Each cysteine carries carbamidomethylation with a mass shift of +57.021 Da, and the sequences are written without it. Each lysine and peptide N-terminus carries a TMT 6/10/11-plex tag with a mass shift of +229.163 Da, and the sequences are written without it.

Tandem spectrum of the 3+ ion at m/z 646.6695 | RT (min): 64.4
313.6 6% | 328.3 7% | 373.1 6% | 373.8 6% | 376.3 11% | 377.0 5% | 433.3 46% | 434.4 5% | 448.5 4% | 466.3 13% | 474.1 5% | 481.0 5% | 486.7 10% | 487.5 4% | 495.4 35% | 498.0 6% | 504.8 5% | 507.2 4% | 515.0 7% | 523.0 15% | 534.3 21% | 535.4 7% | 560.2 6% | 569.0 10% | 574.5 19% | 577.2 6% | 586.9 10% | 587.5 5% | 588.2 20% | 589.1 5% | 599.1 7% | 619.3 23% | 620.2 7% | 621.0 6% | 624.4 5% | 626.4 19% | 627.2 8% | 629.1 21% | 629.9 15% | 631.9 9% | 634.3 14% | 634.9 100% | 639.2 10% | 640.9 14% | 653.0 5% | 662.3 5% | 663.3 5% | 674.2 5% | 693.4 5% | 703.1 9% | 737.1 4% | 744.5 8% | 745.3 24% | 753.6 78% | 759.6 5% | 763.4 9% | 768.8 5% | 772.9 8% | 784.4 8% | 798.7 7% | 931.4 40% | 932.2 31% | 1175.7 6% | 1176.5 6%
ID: FMFEM[+15.9949]PFTQTGK
P(correct): 75%
Also possible: FM[+15.9949]FEMPFTQTGK (20%)
From protein: Dedicator of cytokinesis protein 9 (DOCK9, Q9BZ29)
Fragment annotation, assuming the first: 376.3 y1; 433.3 y2; 434.4 y2 M+1; 466.3 b5++; 495.4 y7-H2O++; 515.0 b6++; 534.3 y3; 535.4 y3 M+1; 569.0 y8-H2O++; 588.2 b7++; 639.2 b8++; 640.9 precursor-H2O+++; 662.3 y4; 703.1 b9++; 753.6 b10++; 763.4 y5; 784.4 b4; 931.4 b5; 1175.7 b7

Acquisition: Biological source: Homo sapiens. Conditions of this sample: material: cells (streptavidin-enriched proximity-labeled proteins); genotype: doxycycline-inducible AT1R-APEX overexpression; extract: biotin-streptavidin enrichment; method: TMT multiplexed labeling, Orbitrap. The proteins were cleaved with trypsin. Fragmentation was carried out by CID. Fragment m/z values are accurate only to about 0.5.